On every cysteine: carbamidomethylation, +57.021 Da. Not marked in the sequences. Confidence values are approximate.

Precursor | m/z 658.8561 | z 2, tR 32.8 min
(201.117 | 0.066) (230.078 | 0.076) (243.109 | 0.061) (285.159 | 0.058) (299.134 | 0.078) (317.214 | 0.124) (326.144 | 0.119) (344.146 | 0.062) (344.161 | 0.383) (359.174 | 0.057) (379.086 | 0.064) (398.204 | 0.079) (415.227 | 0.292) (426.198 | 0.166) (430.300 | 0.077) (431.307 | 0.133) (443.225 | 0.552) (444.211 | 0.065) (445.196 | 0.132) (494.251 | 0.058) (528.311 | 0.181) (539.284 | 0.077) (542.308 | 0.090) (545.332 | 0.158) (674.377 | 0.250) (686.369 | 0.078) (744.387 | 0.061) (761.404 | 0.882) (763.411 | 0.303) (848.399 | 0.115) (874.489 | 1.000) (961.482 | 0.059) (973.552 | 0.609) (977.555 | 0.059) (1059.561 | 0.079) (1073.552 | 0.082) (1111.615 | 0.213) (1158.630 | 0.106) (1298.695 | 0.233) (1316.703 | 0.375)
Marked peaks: 317.214 is y3 +GIK, 430.300 is y4 +L, 545.332 is y5 +D, 674.377 is y6 +E, 761.404 is y7 +S, 874.489 is y8 +I, 973.552 is y9 +V, 1158.630 is y11 +GQ, 344.161 is b4, 443.225 is b5 +V, 528.311 is y5-NH3, 744.387 is y7-NH3, 542.308 is y10-H2O++, 326.144 is b4-H2O, 426.198 is b5-NH3, 539.284 is b6-NH3, 415.227 is a5, 1316.703 is parent, 243.109 is GGQ internal, 445.196 is ISED internal
Potential peptides:
  TGGQVISEDLGIK - 99%
Modified residues: none; Mass error: -0.5 ppm; Matched intensity: 74%; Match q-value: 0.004; From protein: Chaperonin GroEL (groEL, P0CB35); Residues: 296-308; Protein's organism: Brucella abortus; Observed mass: 1315.698 Da; Termini: one end was not made by the enzyme; Residues whose order the peaks leave open: T1-G2, G3-Q4, G11-K13

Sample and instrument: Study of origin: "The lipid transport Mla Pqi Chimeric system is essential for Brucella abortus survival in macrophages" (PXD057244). Taxon: Brucella abortus. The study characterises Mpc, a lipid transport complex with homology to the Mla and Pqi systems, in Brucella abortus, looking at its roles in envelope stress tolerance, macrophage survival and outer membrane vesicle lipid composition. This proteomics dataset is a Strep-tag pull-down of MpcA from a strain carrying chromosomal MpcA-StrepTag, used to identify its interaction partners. The sample: material: cell lysate; extract: Strep-tag affinity pull-down of MpcA (MagStrep XT beads). Cleavage enzyme: trypsin. The instrument in this experiment was timsTOF Pro.